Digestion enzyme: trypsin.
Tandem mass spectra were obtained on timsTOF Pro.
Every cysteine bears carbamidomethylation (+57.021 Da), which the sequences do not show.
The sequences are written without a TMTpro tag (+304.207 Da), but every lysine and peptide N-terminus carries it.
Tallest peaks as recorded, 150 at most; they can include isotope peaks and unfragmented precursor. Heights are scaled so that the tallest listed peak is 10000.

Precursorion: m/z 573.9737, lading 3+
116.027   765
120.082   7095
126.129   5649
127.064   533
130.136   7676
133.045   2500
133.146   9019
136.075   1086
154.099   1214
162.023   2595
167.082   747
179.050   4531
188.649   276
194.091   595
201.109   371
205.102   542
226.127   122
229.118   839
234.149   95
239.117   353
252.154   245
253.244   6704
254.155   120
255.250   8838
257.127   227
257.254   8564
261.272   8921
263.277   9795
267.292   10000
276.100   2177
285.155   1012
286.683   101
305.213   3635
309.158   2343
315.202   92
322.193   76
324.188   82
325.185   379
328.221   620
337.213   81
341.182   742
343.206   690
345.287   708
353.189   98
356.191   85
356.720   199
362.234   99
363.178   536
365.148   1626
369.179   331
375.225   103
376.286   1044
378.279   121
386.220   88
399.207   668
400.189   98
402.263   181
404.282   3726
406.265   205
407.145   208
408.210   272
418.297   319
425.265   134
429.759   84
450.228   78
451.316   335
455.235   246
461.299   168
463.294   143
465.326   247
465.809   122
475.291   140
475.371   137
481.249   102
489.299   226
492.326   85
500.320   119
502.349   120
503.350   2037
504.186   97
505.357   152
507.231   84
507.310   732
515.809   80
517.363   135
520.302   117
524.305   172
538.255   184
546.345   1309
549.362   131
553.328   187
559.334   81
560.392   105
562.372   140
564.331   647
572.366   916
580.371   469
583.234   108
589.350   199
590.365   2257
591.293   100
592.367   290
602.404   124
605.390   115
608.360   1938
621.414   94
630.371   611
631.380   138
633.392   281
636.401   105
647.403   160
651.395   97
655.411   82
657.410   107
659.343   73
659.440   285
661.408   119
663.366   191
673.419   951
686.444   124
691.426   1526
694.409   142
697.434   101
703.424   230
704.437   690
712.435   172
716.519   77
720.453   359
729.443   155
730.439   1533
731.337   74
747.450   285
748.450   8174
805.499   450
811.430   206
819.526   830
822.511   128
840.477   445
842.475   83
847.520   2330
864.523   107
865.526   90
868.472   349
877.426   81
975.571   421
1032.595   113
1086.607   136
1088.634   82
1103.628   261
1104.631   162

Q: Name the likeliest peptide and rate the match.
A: VVSTGVQAGIPMPC, very strong

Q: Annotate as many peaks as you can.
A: reporter ion at 126.13, reporter ion at 130.14, reporter ion at 133.15, y1+ at 179.05, y2+ at 276.10, int(GVQ) at 285.16, tag ion at 305.21, int(GVQA) at 356.19, a1+ at 376.29, int(GIPM) at 399.21, b1+ at 404.28, y3+ at 407.15, b2+ at 503.35, y4+ at 504.19, b3-H2O+ at 572.37, b4-H2O+ at 673.42, b4+ at 691.43, a5+ at 720.45, b5-H2O+ at 730.44, b5+ at 748.45, a6+ at 819.53, b6+ at 847.52, b7+ at 975.57, b9-NH3+ at 1086.61, b9+ at 1103.63, b9+ 13C at 1104.63